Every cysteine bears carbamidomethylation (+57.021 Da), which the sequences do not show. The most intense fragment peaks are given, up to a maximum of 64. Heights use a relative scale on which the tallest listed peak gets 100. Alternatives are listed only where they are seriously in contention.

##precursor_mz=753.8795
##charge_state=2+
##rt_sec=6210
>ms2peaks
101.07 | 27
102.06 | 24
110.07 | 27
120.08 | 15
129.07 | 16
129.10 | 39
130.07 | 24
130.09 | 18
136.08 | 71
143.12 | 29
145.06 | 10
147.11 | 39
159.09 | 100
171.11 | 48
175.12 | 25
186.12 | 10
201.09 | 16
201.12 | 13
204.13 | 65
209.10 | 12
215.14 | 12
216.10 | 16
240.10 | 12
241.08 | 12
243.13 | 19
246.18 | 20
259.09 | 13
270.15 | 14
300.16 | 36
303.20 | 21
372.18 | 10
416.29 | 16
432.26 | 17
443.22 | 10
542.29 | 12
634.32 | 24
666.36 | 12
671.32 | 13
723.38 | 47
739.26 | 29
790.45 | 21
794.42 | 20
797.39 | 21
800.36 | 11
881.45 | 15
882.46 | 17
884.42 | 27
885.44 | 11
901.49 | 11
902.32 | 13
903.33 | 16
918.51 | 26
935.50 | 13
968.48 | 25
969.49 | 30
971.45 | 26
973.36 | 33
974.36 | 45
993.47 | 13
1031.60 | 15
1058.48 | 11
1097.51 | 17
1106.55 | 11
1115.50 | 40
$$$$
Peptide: GSSDELQCTLLVGK
P(correct): 0.99
Competing matches: n/a
PTMs: only the fixed ones; Theoretical neutral mass: 1505.7396 Da; Cleavages seen: 8 of 13; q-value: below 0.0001; From protein: RIMS-binding protein 2 (RIMBP2, O15034); Protein positions: 375-388; Taxon: Homo sapiens
Peak identities:
101.07	Q immonium
102.06	E immonium
129.10	y1-H2O
130.09	y1-NH3
145.06	b2
147.11	y1
186.12	y2-H2O
204.13	y2
303.20	y3
416.29	y4
790.45	y7
901.49	y8-NH3
918.51	y8
1031.60	y9
Another precursor seems to contribute: VAELEEEQSQGSSSYSDWVK (3+), giving b2 171.11, y2 246.18, b3 300.16, y3 432.26, y5 634.32, b6 671.32, y6 797.39, b7 800.36, y7 884.42, y8 971.45, y9 1058.48, y10 1115.50

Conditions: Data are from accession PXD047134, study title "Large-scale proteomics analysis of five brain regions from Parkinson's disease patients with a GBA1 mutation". Origin (species): Homo sapiens. Experimental condition: material: brain tissue; clinical group: idiopathic Parkinson's disease. Peptides were generated by digestion with trypsin. Acquisition details: instrument Q Exactive HF, fragmentation HCD.